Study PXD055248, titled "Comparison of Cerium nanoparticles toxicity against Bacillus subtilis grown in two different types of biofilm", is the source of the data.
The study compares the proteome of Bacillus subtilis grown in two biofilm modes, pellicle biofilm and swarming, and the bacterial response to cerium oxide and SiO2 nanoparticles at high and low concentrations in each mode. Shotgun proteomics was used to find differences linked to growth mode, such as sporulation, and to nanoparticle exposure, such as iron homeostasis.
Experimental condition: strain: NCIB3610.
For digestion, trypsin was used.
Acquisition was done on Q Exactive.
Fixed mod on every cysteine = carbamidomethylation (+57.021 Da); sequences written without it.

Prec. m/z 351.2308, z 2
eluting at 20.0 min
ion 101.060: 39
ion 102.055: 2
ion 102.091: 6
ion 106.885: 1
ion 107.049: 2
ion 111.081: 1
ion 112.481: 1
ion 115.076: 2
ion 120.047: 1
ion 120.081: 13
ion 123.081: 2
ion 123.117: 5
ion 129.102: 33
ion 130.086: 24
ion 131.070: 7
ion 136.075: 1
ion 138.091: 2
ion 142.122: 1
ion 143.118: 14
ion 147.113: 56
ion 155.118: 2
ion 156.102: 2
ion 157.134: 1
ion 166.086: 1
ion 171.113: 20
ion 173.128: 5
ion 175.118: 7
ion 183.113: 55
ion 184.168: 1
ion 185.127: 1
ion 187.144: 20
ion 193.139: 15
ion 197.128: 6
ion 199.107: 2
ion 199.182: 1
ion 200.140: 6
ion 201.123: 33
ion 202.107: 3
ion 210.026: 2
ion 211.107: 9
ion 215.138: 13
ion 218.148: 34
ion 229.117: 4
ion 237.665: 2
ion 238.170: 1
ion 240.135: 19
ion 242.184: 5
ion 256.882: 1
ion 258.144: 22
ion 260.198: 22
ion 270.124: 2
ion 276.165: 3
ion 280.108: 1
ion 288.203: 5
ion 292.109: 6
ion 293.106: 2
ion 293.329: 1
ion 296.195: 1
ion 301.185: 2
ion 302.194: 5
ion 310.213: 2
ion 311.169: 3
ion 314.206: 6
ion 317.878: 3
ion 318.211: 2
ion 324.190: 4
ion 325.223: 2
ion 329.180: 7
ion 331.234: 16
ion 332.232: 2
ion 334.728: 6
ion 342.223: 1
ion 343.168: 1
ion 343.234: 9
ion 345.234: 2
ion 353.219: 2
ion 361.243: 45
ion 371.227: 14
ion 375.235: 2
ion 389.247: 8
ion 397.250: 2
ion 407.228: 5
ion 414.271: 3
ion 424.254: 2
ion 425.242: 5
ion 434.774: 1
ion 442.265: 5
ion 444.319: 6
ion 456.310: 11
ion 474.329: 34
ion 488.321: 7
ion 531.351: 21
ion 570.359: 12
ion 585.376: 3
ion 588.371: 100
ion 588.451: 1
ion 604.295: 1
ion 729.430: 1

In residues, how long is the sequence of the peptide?
Residue count: 7.

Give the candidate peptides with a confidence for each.
LGSLIAK
Conf.: confident

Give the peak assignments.
y1-H2O = 129.102, y1-NH3 = 130.086, a2 = 143.118, y1 = 147.113, int. IA-CO = 157.134, b2 = 171.113, int. IA = 185.127, y2-H2O = 200.140, y2-NH3 = 201.123, y2 = 218.148, b3-H2O = 240.135, b3 = 258.144, y3-NH3 = 314.206, y3 = 331.234, parent-H2O++ = 342.223, a4 = 343.234, b4-H2O = 353.219, b4 = 371.227, y4 = 444.319, y5 = 531.351, y6-H2O = 570.359, y6 = 588.371

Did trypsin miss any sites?
Count: 0.

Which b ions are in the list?
b2, b3 and b4.